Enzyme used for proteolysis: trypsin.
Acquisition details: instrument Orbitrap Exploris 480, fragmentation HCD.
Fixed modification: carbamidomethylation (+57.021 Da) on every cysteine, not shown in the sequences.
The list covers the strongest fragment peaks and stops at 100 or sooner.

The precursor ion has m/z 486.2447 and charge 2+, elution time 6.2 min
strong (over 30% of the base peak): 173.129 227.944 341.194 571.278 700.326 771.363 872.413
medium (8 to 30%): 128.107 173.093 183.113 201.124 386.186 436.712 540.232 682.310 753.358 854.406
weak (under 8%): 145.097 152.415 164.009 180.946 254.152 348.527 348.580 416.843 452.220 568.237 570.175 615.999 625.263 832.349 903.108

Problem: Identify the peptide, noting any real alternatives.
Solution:
1. VTAETEHGK: 0.99

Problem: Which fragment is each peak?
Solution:
- 341.19: y3 +HGK
- 571.28: y5 +TE
- 700.33: y6 +E
- 771.36: y7 +A
- 386.19: y7^2
- 872.41: y8 +T
- 436.71: y8^2
- 201.12: b2 +VT
- 452.22: y4-H2O
- 682.31: y6-H2O
- 753.36: y7-H2O
- 854.41: y8-H2O
- 183.11: b2-H2O
- 254.15: b3-H2O
- 173.13: a2
- 145.10: TA-CO internal
- 173.09: TA internal

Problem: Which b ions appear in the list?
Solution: b2.

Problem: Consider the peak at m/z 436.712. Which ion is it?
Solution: Peak m/z 436.712 -> y8^2: the last 8 residues (TAETEHGK), charge 2+.